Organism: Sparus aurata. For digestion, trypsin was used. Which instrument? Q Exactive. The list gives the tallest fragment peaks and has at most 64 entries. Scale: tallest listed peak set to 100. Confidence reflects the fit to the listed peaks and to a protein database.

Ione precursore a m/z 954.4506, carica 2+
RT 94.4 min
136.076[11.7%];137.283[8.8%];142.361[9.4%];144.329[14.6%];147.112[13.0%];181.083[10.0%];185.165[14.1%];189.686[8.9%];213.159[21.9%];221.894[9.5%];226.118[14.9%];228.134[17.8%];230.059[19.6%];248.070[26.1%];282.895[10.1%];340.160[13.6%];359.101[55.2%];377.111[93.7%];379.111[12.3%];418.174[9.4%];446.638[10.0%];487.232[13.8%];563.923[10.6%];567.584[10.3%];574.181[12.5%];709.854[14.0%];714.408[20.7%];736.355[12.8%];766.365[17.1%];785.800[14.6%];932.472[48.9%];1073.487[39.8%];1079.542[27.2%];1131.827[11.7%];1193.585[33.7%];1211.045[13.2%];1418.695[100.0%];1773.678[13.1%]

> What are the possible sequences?
C[+57.0215]SELPQNFPVTEEMVK, very high, 99%

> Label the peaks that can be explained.
y1 147.112, y6 736.355, y8 932.472, y9 1079.542, y10 1193.585, y12 1418.695, y12++ 709.854, b2 248.070, b3 377.111, b2-H2O 230.059, b3-H2O 359.101, int PQ 226.118, int PQN 340.160, int PQNF 487.232

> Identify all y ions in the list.
y1, y6, y8, y9, y10 and y12.

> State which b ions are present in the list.
b2 and b3.

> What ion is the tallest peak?
m/z 1418.695 corresponds to y12, i.e. the last 12 residues (PQNFPVTEEMVK), charge 1+.

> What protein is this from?
Uncharacterized protein (LOC115573999, A0A671WVG5), residues 276 to 291.